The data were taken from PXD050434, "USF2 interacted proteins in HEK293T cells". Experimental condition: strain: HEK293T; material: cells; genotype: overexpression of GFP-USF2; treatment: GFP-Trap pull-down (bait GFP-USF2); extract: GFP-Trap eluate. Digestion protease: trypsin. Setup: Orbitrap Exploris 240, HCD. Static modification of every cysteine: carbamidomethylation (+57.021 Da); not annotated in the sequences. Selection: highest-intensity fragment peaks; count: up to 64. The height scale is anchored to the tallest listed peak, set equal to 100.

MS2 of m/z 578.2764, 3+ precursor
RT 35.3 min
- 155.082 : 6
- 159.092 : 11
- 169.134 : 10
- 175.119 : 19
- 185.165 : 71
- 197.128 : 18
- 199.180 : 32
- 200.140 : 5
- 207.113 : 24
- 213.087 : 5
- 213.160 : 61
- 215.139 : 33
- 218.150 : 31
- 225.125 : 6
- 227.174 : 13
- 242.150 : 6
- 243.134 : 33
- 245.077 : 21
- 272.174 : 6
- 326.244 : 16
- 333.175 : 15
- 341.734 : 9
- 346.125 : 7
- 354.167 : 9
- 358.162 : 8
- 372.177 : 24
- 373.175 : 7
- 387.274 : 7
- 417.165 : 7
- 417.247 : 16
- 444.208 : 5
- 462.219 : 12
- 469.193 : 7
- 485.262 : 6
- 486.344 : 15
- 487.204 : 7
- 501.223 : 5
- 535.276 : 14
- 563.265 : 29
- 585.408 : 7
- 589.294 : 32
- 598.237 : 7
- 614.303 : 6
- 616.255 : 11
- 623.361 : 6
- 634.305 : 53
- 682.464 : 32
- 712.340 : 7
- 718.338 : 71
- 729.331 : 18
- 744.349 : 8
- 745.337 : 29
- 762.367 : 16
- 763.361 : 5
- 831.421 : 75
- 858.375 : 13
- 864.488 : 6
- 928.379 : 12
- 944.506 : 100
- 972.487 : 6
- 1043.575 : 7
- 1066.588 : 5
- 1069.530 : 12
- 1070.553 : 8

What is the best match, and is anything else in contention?
- LEELEDELQATEDAK, 99%

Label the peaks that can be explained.
  218.150 y2
  333.175 y3
  462.219 y4
  563.265 y5
  634.305 y6
  762.367 y7
  243.134 b2
  372.177 b3
  485.262 b4
  614.303 b5
  729.331 b6
  858.375 b7
  200.140 y2-H2O
  444.208 y4-H2O
  744.349 y7-H2O
  745.337 y7-NH3
  373.175 y7-NH3++
  225.125 b2-H2O
  354.167 b3-H2O
  215.139 a2
  346.125 internal TED
  358.162 internal LED
  487.204 internal ELED
  501.223 internal EELE

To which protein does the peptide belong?
Myosin-10 (MYH10, P35580), residues 1548 to 1562; number of other genes with the same peptide: 2.

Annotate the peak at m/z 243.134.
Peak m/z 243.134 -> b2: the first 2 residues (LE), charge 1+.